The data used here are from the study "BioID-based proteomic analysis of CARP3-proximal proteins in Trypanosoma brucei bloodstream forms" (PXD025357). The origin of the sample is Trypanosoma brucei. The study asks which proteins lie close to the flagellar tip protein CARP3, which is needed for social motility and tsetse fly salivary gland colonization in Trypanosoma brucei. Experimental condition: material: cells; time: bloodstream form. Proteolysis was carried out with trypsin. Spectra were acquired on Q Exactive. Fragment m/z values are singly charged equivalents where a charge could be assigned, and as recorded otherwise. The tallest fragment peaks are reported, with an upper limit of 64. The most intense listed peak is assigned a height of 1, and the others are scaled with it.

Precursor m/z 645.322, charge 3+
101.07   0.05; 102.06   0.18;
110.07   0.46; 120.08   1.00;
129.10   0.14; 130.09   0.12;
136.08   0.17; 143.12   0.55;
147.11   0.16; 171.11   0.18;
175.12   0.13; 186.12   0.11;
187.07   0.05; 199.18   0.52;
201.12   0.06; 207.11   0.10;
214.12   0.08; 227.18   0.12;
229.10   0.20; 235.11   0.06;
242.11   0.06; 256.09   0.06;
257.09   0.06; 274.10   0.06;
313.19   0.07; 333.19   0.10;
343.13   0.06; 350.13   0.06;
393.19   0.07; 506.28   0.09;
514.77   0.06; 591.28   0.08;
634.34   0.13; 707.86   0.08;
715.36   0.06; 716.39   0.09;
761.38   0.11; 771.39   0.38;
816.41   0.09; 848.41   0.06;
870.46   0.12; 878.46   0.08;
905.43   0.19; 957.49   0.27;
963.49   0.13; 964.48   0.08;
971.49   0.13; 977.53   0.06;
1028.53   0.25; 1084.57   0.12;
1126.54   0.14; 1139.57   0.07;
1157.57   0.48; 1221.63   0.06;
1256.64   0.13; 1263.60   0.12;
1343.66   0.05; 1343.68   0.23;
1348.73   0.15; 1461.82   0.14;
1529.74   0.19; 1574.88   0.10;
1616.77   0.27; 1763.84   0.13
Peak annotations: 175.12 y1 +R | 393.19 y3 +MS | 506.28 y4 +L | 634.34 y5 +Q | 771.39 y6 +H | 870.46 y7 +V | 957.49 y8 +S | 1028.53 y9 +A | 514.77 y9++ | 1157.57 y10 +E | 1256.64 y11 +V | 1343.68 y12 +S | 707.86 y13++ +A | 1529.74 y14 +D | 1616.77 y15 +S | 1763.84 y16 +F | 171.11 b2 +GI | 591.28 b6 | 1139.57 y10-H2O | 143.12 a2 | 187.07 DA internal | 207.11 FS-CO internal | 235.11 FS internal | 256.09 SDA-H2O internal | 274.10 SDA internal | 350.13 FSD internal | 101.07 Imm-Q | 102.06 Imm-E | 110.07 Imm-H | 120.08 Imm-F
What it could be: {"GIFSDASVEASVHQLMSR": 0.99}
Molecular formula: C82H132N24O28S; Monoisotopic mass: 1932.9364 Da; Backbone bonds with an ion: 15 of 17; Protein: NAD-specific glutamate dehydrogenase (Tb09.160.4310, Q38EX6); Taxon: Trypanosoma brucei; Order taken from the database: G1-I2, M16-S17